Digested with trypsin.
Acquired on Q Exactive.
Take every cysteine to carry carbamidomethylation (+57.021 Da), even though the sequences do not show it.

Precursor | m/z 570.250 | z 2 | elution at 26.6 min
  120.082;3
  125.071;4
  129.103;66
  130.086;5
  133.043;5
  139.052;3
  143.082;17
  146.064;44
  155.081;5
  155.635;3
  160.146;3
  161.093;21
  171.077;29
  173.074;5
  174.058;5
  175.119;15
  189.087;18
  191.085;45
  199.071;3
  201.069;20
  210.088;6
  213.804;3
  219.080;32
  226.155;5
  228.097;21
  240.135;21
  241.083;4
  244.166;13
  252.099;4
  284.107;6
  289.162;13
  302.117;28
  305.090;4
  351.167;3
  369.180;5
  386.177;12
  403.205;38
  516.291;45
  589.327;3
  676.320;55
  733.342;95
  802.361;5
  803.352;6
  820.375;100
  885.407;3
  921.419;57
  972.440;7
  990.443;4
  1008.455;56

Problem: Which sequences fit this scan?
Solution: MSTSGCLNNR - confident

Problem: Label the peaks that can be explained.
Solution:
* 820.375 = y7
* 733.342 = y6
* 921.419 = y8
* 1008.455 = y9
* 676.320 = y5
* 516.291 = y4
* 191.085 = a2
* 403.205 = y3
* 219.080 = b2
* 171.077 = int(ST-H2O)
* 302.117 = b3-H2O
* 161.093 = int(ST-CO)
* 201.069 = b2-H2O
* 189.087 = int(ST)
* 175.119 = y1
* 289.162 = y2
* 386.177 = y3-NH3
* 803.352 = y7-NH3
* 802.361 = y7-H2O
* 133.043 = imm C(cam)
* 990.443 = y9-H2O
* 305.090 = int(SGC)

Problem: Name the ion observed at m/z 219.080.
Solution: m/z 219.080 is identified as b2, representing the first 2 residues (MS), charge 1+.

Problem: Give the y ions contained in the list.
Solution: y1, y2, y3, y4, y5, y6, y7, y8 and y9.

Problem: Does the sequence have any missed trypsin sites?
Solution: Count: 0.

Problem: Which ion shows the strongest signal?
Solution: The m/z 820.375 peak is y7, meaning the last 7 residues (SGCLNNR), charge 1+.